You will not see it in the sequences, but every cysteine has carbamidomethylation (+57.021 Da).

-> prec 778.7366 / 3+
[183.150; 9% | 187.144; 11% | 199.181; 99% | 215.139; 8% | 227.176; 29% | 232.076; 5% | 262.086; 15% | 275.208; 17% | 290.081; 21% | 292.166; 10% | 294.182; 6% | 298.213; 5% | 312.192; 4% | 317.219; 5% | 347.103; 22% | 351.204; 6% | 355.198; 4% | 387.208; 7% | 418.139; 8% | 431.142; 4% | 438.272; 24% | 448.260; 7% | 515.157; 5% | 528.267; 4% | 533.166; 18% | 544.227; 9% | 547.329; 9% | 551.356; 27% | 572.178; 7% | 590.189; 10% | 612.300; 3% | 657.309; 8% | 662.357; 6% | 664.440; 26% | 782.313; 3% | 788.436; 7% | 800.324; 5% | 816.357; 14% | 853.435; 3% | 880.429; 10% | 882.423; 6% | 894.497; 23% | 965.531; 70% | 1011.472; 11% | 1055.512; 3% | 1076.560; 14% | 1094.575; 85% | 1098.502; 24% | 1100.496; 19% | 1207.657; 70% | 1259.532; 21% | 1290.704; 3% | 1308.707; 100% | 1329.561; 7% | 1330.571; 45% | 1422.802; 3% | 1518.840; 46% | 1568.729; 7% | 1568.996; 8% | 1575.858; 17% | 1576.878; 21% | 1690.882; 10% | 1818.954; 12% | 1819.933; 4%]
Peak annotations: 275.208 y2, 438.272 y3, 551.356 y4, 664.440 y5, 894.497 y7, 965.531 y8, 1094.575 y9, 1207.657 y10, 1308.707 y11, 1518.840 y13, 1575.858 y14, 788.436 y14++, 1690.882 y15, 1818.954 y17, 227.176 b2, 387.208 b3, 816.357 b8, 1076.560 y9-H2O, 1290.704 y11-H2O, 199.181 a2, 187.144 internal IT-CO, 215.139 internal IT, 262.086 internal CE-CO, 290.081 internal CE, 292.166 internal YK, 294.182 internal PIT-H2O, 312.192 internal PIT, 347.103 internal CEG, 418.139 internal CEGA, 431.142 internal EADD
Best match: LICEGAN(deam)GPITLEADDILYKK (confidence 0.95)
Modified residues: deamidation on N7; Elemental formula: C103H168N24O35S; Mass error: +2.4 ppm; Matched intensity: 72%; Cleavages seen: 15 of 20; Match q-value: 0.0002; From protein: Glutamate dehydrogenase (gluD, A0A0B7GUB4); Protein positions: 317-337; Measured neutral mass: 2333.188 Da

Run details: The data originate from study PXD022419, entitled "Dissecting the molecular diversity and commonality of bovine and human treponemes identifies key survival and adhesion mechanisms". The sample: organism: Treponema phagedenis; material: cell pellet. The digest was prepared with trypsin. Data were collected on Q Exactive.